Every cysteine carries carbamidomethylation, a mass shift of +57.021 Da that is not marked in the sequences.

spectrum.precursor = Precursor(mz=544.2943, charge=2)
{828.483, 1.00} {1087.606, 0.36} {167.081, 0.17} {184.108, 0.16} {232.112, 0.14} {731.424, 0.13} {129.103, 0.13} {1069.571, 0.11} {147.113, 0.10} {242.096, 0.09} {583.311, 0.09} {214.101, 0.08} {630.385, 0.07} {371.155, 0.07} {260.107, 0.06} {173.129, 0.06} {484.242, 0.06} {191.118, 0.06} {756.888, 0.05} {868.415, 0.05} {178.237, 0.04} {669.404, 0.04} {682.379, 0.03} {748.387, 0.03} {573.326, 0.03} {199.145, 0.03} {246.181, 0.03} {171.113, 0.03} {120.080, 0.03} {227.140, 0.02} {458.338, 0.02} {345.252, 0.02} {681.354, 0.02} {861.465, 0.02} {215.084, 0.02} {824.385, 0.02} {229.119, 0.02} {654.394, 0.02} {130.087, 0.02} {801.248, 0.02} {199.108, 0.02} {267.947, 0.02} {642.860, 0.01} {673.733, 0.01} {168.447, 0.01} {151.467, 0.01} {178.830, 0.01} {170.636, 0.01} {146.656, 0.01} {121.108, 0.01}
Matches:
1) QMPTGDIVVK | 0.99
Formula: C47H82N12O15S; Theoretical neutral mass: 1086.5743 Da; Backbone bonds with an ion: 7 of 9; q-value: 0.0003; Stretches of unproven order: Q1-M2, G5-D6
Annotated peaks: 129.103 y1-H2O, 130.087 y1-NH3, 147.113 y1, 171.113 int PT-CO, 199.108 int PT, 199.145 int VV, 229.119 int DI, 232.112 a2, 242.096 b2-H2O, 246.181 y2, 260.107 b2, 345.252 y3, 371.155 int PTGD, 458.338 y4, 484.242 int PTGDI, 583.311 int PTGDIV, 630.385 y6, 731.424 y7, 824.385 b8-H2O, 828.483 y8

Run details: The study covers Spodoptera frugiperda and Trichoplusia ni. Recorded for this sample: strain: High Five; material: cells; extract: tryptic peptides, high pH reversed-phase prefractionated; method: MaxQuant Andromeda peak list, HCD FTMS. The sample was digested using trypsin. Processing: isotope clusters collapsed and converted to charge 1; other peaks left as measured.